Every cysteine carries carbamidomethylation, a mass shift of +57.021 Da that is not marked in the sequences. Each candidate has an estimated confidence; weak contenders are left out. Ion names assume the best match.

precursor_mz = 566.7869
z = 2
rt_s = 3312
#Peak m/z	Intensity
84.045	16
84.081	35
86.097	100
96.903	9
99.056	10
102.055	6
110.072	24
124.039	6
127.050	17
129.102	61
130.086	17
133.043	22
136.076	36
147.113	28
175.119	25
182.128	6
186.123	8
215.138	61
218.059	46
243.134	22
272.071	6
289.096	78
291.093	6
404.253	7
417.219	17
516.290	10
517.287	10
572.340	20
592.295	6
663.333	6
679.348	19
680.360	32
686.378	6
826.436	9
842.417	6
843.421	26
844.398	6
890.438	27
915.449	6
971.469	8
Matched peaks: y1 147.113, y4 404.253, y6 572.340, y7 686.378, y8++ 417.219, y9 890.438, b2 243.134, y1-H2O 129.102, y1-NH3 130.086, y9-CH4SO 826.436, a2 215.138, immonium E-H2O 84.045, immonium K-NH3 84.081, immonium L/I 86.097, immonium E 102.055
Shortlist:
  LEGM[Oxidation]NPAASVK, 99%
Mods: oxidation on M4
Share of listed intensity explained: 50%
Bond coverage: 6 of 10
Looks chimeric with: CGAYYVNQR, charge 2, m/z 565.76; its peaks: y1 175.119, b2 218.059, b3 289.096, y4 516.290, y5 679.348, y6 842.417

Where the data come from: Digestion was done with trypsin. Instrument: Q Exactive (fragmentation by HCD).